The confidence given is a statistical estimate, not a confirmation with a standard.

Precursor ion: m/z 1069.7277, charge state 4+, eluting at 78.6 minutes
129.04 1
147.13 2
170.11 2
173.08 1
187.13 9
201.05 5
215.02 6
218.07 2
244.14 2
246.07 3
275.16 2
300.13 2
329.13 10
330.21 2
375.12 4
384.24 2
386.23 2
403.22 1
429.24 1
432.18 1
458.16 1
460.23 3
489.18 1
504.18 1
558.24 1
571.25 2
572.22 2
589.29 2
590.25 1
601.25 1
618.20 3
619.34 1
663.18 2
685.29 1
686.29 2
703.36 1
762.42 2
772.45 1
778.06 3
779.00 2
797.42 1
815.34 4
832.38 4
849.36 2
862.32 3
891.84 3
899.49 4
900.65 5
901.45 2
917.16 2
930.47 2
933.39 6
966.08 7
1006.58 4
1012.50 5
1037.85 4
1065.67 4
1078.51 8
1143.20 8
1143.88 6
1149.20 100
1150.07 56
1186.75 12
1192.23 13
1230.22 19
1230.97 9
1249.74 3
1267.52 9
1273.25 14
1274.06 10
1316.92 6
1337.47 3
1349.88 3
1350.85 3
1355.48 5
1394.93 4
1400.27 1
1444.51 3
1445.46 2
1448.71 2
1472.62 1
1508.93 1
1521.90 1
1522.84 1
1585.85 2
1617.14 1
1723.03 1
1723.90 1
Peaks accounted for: 275.16 (y2 +QK), 899.49 (y7), 1012.50 (y8 +L), 778.06 (y13++), 917.16 (y15++ +YD), 1186.75 (y20++), 1337.47 (y23++ +EAT), 891.84 (y23+++), 1394.93 (y24++ +D), 1444.51 (y25++ +V), 1149.20 (y30+++), 1192.23 (y31+++ +E), 1230.22 (y32+++ +N), 215.02 (b2 +TL), 329.13 (b3 +N), 460.23 (b4 +M), 589.29 (b5 +E), 832.38 (b7 +NE), 572.22 (b5-NH3), 815.34 (b7-NH3), 187.13 (a2), 590.25 (b5 isotope)
Call: TLNMENEPDSEEVDEATRPNGDYDTELQALHEMVQQK, probability 99%
Formula: C176H275N49O71S2
Calculated monoisotopic mass: 4274.8856 Da
Precursor mass error: -0.9 ppm
Explained intensity: 46%
Bond coverage: 15 of 36
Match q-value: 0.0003
Protein match: Phosphoinositide 3-kinase regulatory subunit 4 (Pik3r4, B2RXR2)
Observed mass: 4274.882 Da
Stretches of unproven order: T1-L2, P8-E12, E15-T17, R18-D22, Y23-D24, T25-A29, H31-Q35, Q36-K37

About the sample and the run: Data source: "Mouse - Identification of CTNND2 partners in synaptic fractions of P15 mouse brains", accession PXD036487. The sample material stems from Mus musculus. Sample details: strain: Swiss; material: brain synaptic membrane fraction; time: postnatal day 15. Digested with trypsin. Instrument = Orbitrap Fusion; fragmentation = HCD. Fragment masses are of low resolution, good to about 0.5 m/z.